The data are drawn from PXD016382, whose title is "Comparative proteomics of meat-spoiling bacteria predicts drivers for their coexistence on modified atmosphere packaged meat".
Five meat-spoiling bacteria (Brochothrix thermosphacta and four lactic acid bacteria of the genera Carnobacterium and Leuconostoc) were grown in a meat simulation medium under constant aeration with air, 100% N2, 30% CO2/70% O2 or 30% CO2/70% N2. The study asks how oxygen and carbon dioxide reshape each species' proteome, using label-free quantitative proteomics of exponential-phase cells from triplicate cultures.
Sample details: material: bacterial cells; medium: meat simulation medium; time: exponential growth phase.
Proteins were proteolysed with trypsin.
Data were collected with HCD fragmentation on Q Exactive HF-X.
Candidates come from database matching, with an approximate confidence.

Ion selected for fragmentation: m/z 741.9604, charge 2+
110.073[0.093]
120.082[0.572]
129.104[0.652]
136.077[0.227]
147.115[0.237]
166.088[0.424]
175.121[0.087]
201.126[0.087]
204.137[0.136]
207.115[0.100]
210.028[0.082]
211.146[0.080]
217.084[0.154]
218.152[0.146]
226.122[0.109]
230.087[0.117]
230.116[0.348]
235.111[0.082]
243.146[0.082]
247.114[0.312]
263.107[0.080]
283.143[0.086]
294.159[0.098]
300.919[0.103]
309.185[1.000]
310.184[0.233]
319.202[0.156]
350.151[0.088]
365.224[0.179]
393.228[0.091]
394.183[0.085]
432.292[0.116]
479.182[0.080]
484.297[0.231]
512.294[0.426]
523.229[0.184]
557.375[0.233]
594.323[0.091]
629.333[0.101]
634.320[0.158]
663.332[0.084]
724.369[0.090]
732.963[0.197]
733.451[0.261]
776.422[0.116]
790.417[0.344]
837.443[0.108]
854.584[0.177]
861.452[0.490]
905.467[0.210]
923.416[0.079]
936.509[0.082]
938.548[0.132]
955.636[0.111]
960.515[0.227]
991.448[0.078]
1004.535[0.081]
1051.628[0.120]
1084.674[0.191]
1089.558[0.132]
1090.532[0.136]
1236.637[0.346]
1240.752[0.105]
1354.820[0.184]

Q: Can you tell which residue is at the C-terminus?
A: Lysine (K)

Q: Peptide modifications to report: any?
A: No, none.

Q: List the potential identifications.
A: KNGVETPVLILTAK
Estimated probability: 0.99

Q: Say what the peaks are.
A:
y1-H2O 129.104
y1 147.115
y2-NH3 201.126
y2 218.152
b2-NH3 226.122
b2 243.146
b3-NH3 283.143
y3 319.202
y4 432.292
b6 629.333
parent-H2O(2+) 732.963
parent-NH3(2+) 733.451
y8 854.584
b9 938.548
y9 955.636
b10 1051.628
y10 1084.674
y12 1240.752
y13 1354.820

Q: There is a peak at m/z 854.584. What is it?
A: That peak, m/z 854.584, is y8: the last 8 residues (PVLILTAK), charge 1+.

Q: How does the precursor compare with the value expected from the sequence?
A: Using the theoretical m/z of 741.9481, one obtains an error of +16.5 ppm.

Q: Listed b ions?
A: b2, b6, b9 and b10.